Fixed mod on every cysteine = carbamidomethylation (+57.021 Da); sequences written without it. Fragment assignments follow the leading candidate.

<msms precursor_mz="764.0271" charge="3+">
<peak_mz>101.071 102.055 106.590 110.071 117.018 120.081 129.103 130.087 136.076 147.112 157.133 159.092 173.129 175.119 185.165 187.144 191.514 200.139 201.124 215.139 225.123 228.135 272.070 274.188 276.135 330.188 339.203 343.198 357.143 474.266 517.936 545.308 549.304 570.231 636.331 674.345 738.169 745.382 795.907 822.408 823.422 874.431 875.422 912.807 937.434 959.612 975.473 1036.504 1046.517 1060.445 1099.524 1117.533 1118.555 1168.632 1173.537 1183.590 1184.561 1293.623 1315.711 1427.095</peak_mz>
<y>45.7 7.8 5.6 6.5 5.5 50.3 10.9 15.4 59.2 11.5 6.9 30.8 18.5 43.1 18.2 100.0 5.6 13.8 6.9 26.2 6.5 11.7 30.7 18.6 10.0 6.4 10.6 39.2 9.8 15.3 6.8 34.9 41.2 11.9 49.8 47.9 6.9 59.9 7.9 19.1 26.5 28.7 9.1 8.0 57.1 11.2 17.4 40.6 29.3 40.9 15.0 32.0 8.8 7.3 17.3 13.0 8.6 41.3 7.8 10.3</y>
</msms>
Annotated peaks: y1 175.119; y2 274.188; y4 474.266; y5 545.308; y6 674.345; y7 745.382; y8 874.431; y9 975.473; y10 1046.517; y11 1117.533; b10 1060.445; b11 1173.537; y11-H2O 1099.524; b4-H2O 357.143; Q immonium 101.071; E immonium 102.055
ID: SGTEEEVEQALAATEAEAAEVR
Confidence in the match: very strong, 99%
Modifications: none | Molecular formula: C93H152N26O41 | Precursor error: -0.6 ppm | Intensity explained: 34% | Bond coverage: 11 of 21 | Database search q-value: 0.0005 | Protein match: RNA-binding protein, putative (Tb11.01.5690, Q382C7) | Location: 473-494 | Taxon: Trypanosoma brucei | Observed mass: 2289.059 Da | Stretches of unproven order: S1-A10, A19-E20

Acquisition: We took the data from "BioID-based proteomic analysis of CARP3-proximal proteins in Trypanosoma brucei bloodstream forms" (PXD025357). The sample derives from Trypanosoma brucei. Recorded for this sample: material: cells; time: bloodstream form. Proteolysis: trypsin. Which instrument? Q Exactive. Multiply charged fragments may be listed at their singly charged m/z, since the data were charge-deconvoluted.